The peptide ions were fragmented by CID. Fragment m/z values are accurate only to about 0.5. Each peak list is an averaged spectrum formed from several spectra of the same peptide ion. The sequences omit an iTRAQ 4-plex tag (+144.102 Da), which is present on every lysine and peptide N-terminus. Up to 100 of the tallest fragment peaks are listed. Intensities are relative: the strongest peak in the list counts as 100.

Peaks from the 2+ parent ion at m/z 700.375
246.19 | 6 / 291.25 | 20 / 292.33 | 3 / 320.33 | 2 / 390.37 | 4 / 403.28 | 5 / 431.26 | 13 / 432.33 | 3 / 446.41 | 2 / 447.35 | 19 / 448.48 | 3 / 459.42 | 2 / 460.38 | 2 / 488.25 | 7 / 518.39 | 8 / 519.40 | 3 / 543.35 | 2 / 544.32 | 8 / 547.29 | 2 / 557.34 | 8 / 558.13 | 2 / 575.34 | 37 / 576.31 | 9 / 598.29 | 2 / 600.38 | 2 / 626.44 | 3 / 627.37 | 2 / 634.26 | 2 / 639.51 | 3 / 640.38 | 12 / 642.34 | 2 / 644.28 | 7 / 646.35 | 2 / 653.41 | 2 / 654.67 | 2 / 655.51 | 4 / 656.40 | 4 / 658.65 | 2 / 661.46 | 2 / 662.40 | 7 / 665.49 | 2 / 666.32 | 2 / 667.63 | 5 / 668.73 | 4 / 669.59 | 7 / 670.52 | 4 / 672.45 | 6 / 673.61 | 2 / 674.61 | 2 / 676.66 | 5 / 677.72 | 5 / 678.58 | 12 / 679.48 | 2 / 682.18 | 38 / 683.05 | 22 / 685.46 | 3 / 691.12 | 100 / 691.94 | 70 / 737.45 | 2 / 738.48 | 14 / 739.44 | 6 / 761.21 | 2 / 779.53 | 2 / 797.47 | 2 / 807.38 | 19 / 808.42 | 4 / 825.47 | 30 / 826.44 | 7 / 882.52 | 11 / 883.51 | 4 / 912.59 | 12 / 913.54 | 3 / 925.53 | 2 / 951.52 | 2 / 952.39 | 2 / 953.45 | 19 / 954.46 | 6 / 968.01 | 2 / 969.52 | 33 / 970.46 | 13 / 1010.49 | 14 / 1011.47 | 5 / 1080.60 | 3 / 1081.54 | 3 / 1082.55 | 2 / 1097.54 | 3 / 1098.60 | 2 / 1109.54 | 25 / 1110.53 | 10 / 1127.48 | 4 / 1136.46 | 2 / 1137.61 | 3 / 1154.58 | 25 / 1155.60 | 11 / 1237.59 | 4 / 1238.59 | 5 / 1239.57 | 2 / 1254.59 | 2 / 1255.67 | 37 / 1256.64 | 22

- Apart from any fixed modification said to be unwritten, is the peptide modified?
  No.

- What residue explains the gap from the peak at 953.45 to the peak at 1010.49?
  The gap amounts to 57.04; the matching residue is glycine (G) at residue mass 57.02.

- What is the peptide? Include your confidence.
  1) TGQGSSYGAGVK | 0.99

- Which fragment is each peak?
  y1 at 291.25, y2 at 390.37, y3 at 447.35, y4 at 518.39, y6 at 738.48, y7 at 825.47, y8 at 912.59, y9 at 969.52, y10 at 1097.54, y11 at 1154.58, b1 at 246.19, b3 at 431.26, b4 at 488.25, b6 at 662.40, b8 at 882.52, b9 at 953.45, b10 at 1010.49, b11 at 1109.54, y9-H2O at 951.52, y10-NH3 at 1080.60, y11-NH3 at 1137.61, b6-H2O at 644.28, b7-H2O at 807.38, a3 at 403.28, a11 at 1081.54, b5-H2O or y5-H2O at 557.34, y5 or b5 at 575.34, p-H2O²⁺ at 691.12, b3 iso1 at 432.33, y3 iso1 at 448.48, y4 iso1 at 519.40, y6 iso1 at 739.44, y7 iso1 at 826.44, b8 iso1 at 883.51, y8 iso1 at 913.54, b9 iso1 at 954.46, y9 iso1 at 970.46, b10 iso1 at 1011.47, y10 iso1 at 1098.60, b11 iso1 at 1110.53, y11 iso1 at 1155.60

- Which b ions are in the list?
  b1, b3, b4, b6, b8, b9, b10 and b11.